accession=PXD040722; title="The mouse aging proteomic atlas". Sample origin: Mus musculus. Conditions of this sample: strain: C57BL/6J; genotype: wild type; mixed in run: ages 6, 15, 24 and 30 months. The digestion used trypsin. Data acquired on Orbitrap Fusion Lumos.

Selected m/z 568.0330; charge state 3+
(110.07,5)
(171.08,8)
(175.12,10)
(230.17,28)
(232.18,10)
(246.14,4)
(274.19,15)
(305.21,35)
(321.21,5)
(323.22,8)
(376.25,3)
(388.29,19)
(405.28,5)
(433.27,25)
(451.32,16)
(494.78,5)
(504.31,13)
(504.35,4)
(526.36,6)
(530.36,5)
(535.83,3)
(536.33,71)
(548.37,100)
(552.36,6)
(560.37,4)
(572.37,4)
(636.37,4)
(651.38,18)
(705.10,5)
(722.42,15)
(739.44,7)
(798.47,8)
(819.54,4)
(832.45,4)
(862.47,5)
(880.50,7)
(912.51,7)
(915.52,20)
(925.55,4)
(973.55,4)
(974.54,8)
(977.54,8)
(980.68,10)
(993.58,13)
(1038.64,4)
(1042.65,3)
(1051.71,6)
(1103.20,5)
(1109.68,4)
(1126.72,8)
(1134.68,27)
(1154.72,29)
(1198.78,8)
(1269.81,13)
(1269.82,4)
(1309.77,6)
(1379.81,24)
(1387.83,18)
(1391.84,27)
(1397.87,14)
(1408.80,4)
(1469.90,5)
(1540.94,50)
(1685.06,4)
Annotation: 305.21 cleaved tag, 405.28 a_1, 433.27 b_1, 451.32 y_1, 504.31 b_2, 526.36 y_4^2, 530.36 y_2-H2O, 548.37 y_2, 651.38 b_3, 722.42 b_4, 980.68 y_3, 1051.71 y_4, 1126.72 a_5, 1154.72 b_5, 1198.78 y_5, 1269.81 y_6
Shortlist:
- (+304.21)-QAFAK(+304.21)PK(+304.21) (prob. 0.99)
Modified residues: a TMTpro tag on the N-terminus, a TMTpro tag on K5 and a TMTpro tag on K7 | Monoisotopic mass: 1701.0759 Da | Mass error: +0.7 ppm | Intensity explained: 38% | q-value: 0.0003 | Protein: Twinfilin-2 (Twf2, Q9Z0P5) | Position in protein: 321-327 | Order taken from the database: none